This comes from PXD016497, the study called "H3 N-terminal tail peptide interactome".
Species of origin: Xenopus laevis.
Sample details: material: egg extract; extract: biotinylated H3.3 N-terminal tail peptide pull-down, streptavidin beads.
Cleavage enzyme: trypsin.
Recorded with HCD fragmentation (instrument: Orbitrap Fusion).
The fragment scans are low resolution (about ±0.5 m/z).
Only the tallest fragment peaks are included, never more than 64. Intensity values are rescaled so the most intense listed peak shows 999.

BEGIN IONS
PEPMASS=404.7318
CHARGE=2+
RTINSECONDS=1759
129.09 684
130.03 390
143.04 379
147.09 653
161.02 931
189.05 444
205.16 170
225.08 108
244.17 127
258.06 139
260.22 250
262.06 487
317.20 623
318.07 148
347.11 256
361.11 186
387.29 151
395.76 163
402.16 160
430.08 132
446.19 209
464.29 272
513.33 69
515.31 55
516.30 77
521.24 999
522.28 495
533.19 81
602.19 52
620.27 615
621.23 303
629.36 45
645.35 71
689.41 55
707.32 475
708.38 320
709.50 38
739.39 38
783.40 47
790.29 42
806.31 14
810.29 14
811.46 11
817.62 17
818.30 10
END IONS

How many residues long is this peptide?
8 residues long.

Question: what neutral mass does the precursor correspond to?
807.449 Da. Working: subtract the proton mass 1.00728 from the m/z, then multiply by 2.

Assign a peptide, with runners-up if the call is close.
TSVGFGLK (prob. 0.99)

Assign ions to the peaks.
147.09 (y1 +K), 260.22 (y2 +L), 317.20 (y3 +G), 464.29 (y4 +F), 521.24 (y5 +G), 620.27 (y6 +V), 707.32 (y7 +S), 189.05 (b2 +TS), 129.09 (y1-H2O), 689.41 (y7-H2O), 645.35 (b7-NH3), 161.02 (a2), 395.76 (p-H2O 2+), 621.23 (y6 isotope)

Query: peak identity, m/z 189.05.
The signal at m/z 189.05 is annotated b2: the first 2 residues (TS), charge 1+.

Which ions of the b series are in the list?
b2.

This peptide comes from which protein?
Reticulon (rtn4.S, Q6JRV1), residues 414 to 421; it is shared, with other genes numbering 4.

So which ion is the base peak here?
The ion observed at m/z 521.24 is y5. It represents the last 5 residues (GFGLK), charge 1+.